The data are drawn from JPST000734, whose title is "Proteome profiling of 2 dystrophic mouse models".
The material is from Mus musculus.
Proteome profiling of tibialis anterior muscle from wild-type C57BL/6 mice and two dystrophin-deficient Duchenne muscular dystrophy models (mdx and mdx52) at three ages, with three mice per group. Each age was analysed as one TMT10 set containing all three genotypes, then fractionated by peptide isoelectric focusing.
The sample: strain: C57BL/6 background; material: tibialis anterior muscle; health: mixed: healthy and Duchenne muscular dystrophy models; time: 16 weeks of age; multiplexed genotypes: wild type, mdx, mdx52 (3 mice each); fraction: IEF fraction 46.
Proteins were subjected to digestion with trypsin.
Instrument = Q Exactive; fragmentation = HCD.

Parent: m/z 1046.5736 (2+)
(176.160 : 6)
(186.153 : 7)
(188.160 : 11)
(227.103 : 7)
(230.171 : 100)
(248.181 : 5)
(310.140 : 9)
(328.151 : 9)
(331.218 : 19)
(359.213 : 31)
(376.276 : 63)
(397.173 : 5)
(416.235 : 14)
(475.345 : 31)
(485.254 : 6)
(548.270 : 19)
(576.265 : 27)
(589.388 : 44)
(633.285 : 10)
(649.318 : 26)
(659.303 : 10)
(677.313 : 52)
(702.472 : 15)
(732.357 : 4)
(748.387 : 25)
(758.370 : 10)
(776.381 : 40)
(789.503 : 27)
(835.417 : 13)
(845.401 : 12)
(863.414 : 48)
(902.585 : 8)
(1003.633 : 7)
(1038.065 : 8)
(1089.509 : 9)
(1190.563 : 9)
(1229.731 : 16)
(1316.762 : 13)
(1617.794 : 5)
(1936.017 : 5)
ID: [+229.1629]-EGC[+57.0215]TVSPETISLNVK[+229.1629] [99%]
Molecular formula: C84[13C]8H156N20[15N]2O30S; Error: +1.9 ppm; Matched intensity: 92%; Bond coverage: 13 of 14; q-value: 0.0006; Measured neutral mass: 2091.133 Da; Residues the ladder does not order: P7-E8
Peaks accounted for:
intact tag	230.171
y1	376.276
b4	677.313
b6	863.414
y3	589.388
b5	776.381
b1	359.213
y2	475.345
y5	789.503
b3	576.265
a4	649.318
a5	748.387
a1	331.218
a3	548.270
y9	1229.731
y4	702.472
b2	416.235
a6	835.417
y10	1316.762
b6-H2O	845.401
b5-H2O	758.370
b4-H2O	659.303
internal PET-H2O	310.140
b9	1190.563
b8	1089.509
internal PET	328.151
y6	902.585
p-NH3²⁺	1038.065
y7	1003.633
internal PE	227.103
b13	1617.794